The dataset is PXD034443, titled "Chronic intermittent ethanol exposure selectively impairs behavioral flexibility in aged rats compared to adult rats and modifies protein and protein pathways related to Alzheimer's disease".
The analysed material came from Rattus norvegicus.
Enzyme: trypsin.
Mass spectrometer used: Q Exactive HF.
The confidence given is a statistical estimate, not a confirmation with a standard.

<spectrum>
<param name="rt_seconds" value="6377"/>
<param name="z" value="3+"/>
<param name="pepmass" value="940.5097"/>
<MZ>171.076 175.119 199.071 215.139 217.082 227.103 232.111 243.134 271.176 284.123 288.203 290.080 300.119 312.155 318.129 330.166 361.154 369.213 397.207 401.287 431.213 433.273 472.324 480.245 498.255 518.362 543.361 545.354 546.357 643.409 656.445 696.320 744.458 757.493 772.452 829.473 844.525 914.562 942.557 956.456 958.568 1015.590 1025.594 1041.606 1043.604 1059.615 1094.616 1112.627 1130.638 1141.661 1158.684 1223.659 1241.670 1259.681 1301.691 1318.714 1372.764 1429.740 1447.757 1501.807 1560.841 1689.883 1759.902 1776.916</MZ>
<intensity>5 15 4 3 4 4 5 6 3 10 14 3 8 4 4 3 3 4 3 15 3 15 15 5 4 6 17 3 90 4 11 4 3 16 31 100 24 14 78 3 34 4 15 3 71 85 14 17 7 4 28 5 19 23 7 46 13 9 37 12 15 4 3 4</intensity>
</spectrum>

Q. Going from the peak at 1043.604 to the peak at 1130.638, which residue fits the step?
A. The two peaks differ by 87.034; this matches serine (S), residue mass 87.032.

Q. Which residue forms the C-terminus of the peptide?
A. R, arginine.

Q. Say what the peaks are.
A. 175.119 is y1 +R; 288.203 is y2 +I; 401.287 is y3 +I; 472.324 is y4 +A; 543.361 is y5 +A; 656.445 is y6 +L; 757.493 is y7 +T; 844.525 is y8 +S; 958.568 is y9 +N; 1059.615 is y10 +T; 1158.684 is y11 +V; 1318.714 is y12 +C[Carbamidomethyl]; 1447.757 is y13 +E; 1560.841 is y14 +L; 1689.883 is y15 +E; 1776.916 is y16 +S; 433.273 is b2 +[TMTpro]-GA; 546.357 is b3 +L; 643.409 is b4 +P; 772.452 is b5 +E; 829.473 is b6 +G; 942.557 is b7 +I; 1043.604 is b8 +T; 1130.638 is b9 +S; 1259.681 is b10 +E; 1372.764 is b11 +L; 1501.807 is b12 +E; 271.176 is y2-NH3; 1041.606 is y10-H2O; 1141.661 is y11-NH3; 1301.691 is y12-NH3; 1429.740 is y13-H2O; 1759.902 is y16-NH3; 1025.594 is b8-H2O; 1112.627 is b9-H2O; 1241.670 is b10-H2O; 518.362 is a3; 744.458 is a5; 914.562 is a7; 199.071 is internal SE-H2O; 215.139 is internal IT; 217.082 is internal SE; 227.103 is internal PE; 243.134 is internal EL; 284.123 is internal PEG; 290.080 is internal EC[Carbamidomethyl]; 300.119 is internal TSE-H2O; 312.155 is internal SEL-H2O; 318.129 is internal TSE; 330.166 is internal SEL; 361.154 is internal C[Carbamidomethyl]VT; 397.207 is internal LPEG; 431.213 is internal ITSE; 498.255 is internal PEGIT

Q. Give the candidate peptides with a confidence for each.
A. [TMTpro]-GALPEGITSELEC[Carbamidomethyl]VTNSTLAAIIR
Match probability: 99%
Other contenders: none

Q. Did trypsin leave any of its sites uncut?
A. The peptide contains none.

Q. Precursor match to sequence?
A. Taking 940.5096 as the calculated m/z, the error equals +0.1 ppm.

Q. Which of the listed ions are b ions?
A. b2, b3, b4, b5, b6, b7, b8, b9, b10, b11 and b12.